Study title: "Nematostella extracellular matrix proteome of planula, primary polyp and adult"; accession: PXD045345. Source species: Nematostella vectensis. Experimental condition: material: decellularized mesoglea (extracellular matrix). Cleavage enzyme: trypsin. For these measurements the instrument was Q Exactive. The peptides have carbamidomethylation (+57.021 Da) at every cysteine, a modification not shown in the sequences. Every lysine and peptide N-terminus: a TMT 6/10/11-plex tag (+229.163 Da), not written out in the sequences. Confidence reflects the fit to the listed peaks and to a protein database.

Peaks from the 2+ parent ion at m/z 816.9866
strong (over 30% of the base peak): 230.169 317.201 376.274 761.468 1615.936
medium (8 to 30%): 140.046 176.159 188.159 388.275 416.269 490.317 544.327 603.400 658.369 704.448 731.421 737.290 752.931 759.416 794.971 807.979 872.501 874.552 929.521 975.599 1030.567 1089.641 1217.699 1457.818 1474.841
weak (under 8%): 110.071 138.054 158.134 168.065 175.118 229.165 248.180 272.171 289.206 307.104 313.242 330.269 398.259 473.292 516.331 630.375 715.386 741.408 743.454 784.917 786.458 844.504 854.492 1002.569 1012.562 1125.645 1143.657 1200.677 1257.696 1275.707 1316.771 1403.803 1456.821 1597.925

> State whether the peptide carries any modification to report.
No, none.

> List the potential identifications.
SVQNTLGTLNK (prob. 99%)

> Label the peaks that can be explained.
376.27 y1, 490.32 y2, 603.40 y3, 704.45 y4, 761.47 y5, 874.55 y6, 975.60 y7, 1089.64 y8, 1217.70 y9, 1316.77 y10, 317.20 b1, 416.27 b2, 544.33 b3, 658.37 b4, 759.42 b5, 872.50 b6, 929.52 b7, 1030.57 b8, 1143.66 b9, 1257.70 b10, 473.29 y2-NH3, 743.45 y5-H2O, 1200.68 y9-NH3, 398.26 b2-H2O, 741.41 b5-H2O, 854.49 b6-H2O, 1012.56 b8-H2O, 1125.65 b9-H2O, 289.21 a1, 388.28 a2, 516.33 a3, 630.38 a4, 731.42 a5, 844.50 a6, 1002.57 a8, 807.98 parent-H2O 2+, 230.17 tag ion

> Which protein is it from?
AAA+ ATPase domain-containing protein (NEMVEDRAFT_v1g245829, A7SK91), residues 834 to 844.

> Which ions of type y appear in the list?
y1, y2, y3, y4, y5, y6, y7, y8, y9 and y10.

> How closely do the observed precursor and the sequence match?
The mass error is -1.6 ppm, as the calculated m/z is 816.9879.

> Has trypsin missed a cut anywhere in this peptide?
No.